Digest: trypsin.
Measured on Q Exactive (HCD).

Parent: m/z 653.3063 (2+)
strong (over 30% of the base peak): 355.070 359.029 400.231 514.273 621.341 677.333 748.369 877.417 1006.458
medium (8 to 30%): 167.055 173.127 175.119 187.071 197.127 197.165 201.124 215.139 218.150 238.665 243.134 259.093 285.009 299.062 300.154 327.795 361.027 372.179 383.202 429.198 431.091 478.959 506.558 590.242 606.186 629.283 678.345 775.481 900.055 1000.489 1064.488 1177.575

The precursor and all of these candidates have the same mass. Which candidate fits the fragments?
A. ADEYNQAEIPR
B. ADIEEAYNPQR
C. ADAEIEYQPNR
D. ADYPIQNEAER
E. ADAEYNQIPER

B: ADIEEAYNPQR. Matched ions (b and y): 2 for A, 11 for B, 5 for C, 2 for D and 2 for E.

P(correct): 99%
Fragment assignments: 175.12 = y1, 187.07 = b2, 215.14 = internal-IE-CO, 243.13 = internal-IE, 259.09 = internal-EE, 300.15 = b3, 372.18 = internal-IEE, 383.20 = y3-NH3, 400.23 = y3, 429.20 = b4, 514.27 = y4, 629.28 = b6, 677.33 = y5, 748.37 = y6, 877.42 = y7, 1006.46 = y8